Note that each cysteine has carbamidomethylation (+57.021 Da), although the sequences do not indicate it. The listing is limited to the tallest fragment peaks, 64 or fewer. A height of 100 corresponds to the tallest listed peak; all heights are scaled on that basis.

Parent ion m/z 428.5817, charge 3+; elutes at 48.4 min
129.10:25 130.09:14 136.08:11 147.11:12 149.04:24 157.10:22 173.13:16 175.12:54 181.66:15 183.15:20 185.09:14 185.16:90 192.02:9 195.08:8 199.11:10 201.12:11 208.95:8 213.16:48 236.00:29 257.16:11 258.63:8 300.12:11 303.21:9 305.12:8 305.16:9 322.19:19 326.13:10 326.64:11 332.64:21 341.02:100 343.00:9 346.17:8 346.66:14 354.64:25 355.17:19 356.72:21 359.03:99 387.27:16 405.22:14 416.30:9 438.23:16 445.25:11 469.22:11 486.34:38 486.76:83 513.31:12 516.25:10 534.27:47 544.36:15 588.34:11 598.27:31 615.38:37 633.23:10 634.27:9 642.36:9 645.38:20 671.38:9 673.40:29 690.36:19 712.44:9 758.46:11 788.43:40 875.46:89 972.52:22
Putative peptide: VLVPSDEQIKR (prob. 99%)
Modifications: none
Formula: C56H98N16O18
Mass error: -1.0 ppm
Explained intensity: 34%
Backbone bonds with an ion: 9 of 10
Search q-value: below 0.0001
Protein: Putative isocitrate lyase subunit A (aceAa, O07718)
Precursor neutral mass: 1282.723 Da
Stretches of unproven order: V1-L2
Annotated peaks:
129.10 25 unknown
130.09 14 unknown
136.08 11 unknown
147.11 12 unknown
149.04 24 unknown
157.10 22 unknown
173.13 16 unknown
175.12 54 y1+
181.66 15 unknown
183.15 20 unknown
185.09 14 unknown
185.16 90 a2+
192.02 9 unknown
195.08 8 unknown
199.11 10 unknown
201.12 11 unknown
208.95 8 unknown
213.16 48 b2+
236.00 29 unknown
257.16 11 unknown
258.63 8 unknown
300.12 11 PSD internal
303.21 9 y2+
305.12 8 unknown
305.16 9 unknown
322.19 19 unknown
326.13 10 unknown
326.64 11 unknown
332.64 21 unknown
341.02 100 unknown
343.00 9 unknown
346.17 8 unknown
346.66 14 unknown
354.64 25 unknown
355.17 19 unknown
356.72 21 unknown
359.03 99 unknown
387.27 16 unknown
405.22 14 unknown
416.30 9 y3+
438.23 16 y7++
445.25 11 unknown
469.22 11 unknown
486.34 38 unknown
486.76 83 y8++
513.31 12 unknown
516.25 10 unknown
534.27 47 unknown
544.36 15 y4+
588.34 11 unknown
598.27 31 unknown
615.38 37 unknown
633.23 10 unknown
634.27 9 unknown
642.36 9 unknown
645.38 20 unknown
671.38 9 unknown
673.40 29 y5+
690.36 19 unknown
712.44 9 unknown
758.46 11 unknown
788.43 40 y6+
875.46 89 y7+
972.52 22 y8+

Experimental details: Organism: Mycobacterium tuberculosis H37Rv. Digest: trypsin. The mass spectrometer used for acquisition was Orbitrap Eclipse.